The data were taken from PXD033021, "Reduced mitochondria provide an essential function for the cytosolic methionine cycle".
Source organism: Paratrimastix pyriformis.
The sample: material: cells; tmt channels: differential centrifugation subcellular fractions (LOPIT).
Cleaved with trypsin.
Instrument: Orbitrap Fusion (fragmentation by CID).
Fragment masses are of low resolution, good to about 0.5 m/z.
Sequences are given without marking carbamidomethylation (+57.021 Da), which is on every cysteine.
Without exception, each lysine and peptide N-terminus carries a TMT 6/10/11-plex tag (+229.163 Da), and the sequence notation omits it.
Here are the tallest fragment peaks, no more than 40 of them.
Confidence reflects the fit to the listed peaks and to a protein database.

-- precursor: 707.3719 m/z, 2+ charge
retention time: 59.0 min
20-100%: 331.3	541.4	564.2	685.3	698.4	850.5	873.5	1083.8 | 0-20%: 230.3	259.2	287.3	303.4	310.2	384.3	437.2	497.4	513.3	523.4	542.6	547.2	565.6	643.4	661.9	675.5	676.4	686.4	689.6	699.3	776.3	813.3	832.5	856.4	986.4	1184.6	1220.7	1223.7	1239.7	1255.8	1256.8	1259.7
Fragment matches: y4 = 564.2, y6 +PD = 776.3, y7 +P = 873.5, y7^2 = 437.2, y8 +I = 986.4, b1 +T = 331.3, b3 +PI = 541.4, b6 +PPD = 850.5, b9 +CQT = 1239.7, y2-NH3 = 259.2, y4-NH3 = 547.2, y7-NH3 = 856.4, b3-H2O = 523.4, b6-H2O = 832.5, a1 = 303.4, a3 = 513.3, p-H2O^2 = 698.4
Likeliest peptide: TPIPPDCQTR
Estimated probability: 99%
Mods: only the fixed ones
Elemental formula: C57[13C]4H101N16[15N]O19S
Error: +0.5 ppm
Backbone bonds with an ion: 6 of 9
Protein: S1/P1 Nuclease (PAPYR_6817, A0ABQ8UEG6)
Protein's organism: Paratrimastix pyriformis